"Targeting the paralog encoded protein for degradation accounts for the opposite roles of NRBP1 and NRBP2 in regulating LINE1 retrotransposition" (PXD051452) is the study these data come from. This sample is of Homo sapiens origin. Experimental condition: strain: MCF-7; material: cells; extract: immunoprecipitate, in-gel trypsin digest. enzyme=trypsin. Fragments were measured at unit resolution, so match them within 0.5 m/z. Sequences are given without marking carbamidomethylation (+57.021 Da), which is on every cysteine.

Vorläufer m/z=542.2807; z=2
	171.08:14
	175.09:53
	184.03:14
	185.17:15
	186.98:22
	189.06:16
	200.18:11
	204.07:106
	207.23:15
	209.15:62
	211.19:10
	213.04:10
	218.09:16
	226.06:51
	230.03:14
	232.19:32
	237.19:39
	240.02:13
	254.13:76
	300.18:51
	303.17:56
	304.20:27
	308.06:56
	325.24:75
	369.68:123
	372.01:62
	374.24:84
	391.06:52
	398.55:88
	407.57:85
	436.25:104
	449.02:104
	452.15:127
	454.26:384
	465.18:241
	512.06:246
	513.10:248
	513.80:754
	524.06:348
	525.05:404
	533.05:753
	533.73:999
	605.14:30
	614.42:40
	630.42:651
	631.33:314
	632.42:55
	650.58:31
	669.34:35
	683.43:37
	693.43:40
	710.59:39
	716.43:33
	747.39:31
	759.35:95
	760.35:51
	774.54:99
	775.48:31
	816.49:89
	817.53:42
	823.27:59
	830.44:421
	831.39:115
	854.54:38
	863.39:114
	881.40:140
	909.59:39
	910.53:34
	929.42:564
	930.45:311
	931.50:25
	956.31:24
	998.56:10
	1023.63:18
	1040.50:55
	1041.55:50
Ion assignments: y1 175.09, y2 303.17, y3 374.24, y5 631.33, y6 759.35, y7 830.44, y8 929.42, y8^2+ 465.18, b2 254.13, b3 325.24, b8 909.59, y5-17 614.42, b2-17 237.19, b3-17 308.06, b4-17 436.25, b6-17 693.43, a2 226.06, a8 881.40, precursor-18^2+ 533.73, y5 isotope 632.42, y6 isotope 760.35, y7 isotope 831.39, y8 isotope 930.45
Likeliest peptide: (+26)-QVAQQEAQR [0.65]
Neutral mass: 1082.547 Da